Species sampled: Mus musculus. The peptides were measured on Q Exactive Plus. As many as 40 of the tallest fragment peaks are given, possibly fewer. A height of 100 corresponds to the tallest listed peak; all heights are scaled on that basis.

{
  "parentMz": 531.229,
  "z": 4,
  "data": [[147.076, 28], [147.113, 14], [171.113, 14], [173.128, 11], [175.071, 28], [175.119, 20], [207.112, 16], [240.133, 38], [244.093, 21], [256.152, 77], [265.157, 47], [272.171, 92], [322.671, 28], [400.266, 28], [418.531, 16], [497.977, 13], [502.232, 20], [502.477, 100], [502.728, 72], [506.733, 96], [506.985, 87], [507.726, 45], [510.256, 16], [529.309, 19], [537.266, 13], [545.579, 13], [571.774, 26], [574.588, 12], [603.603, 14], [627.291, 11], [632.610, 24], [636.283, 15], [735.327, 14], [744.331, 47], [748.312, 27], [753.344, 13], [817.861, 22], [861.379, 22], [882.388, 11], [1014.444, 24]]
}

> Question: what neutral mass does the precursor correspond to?
Applying (m/z − 1.00728) × 4 yields 2120.887 Da.

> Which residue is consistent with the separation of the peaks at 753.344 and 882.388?
The gap amounts to 129.044; the matching residue is glutamate (E) at residue mass 129.043.

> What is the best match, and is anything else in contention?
{"KSSSFSEEKGES[Phospho]DDEKPR": 0.99}

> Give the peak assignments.
  147.08 SS-CO internal
  175.07 SS internal
  175.12 y(1)
  256.15 y(4)-H2O++
  265.16 y(4)++
  272.17 y(2)
  322.67 y(5)++
  400.27 y(3)
  506.73 parent-H3PO4++++
  506.99 parent-H3PO4++++ M+1
  507.73 y(9)-H3PO4++
  529.31 y(4)
  537.27 b(5)
  571.77 y(10)-H3PO4++
  735.33 b(7)-H2O
  744.33 y(13)-H3PO4++
  748.31 b(14)-H3PO4++
  753.34 b(7)
  817.86 y(14)-H3PO4++
  861.38 y(15)-H3PO4++
  882.39 b(8)
  1014.44 y(9)-H3PO4

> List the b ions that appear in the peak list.
b5, b7 and b8.

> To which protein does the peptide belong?
Apoptotic chromatin condensation inducer in the nucleus (Acin1, Q9JIX8), residues 205 to 222.

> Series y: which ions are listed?
y1, y2, y3, y4 and y5.

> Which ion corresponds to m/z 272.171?
Peak at m/z 272.171, assigned y(2): the last 2 residues (PR), charge 1+.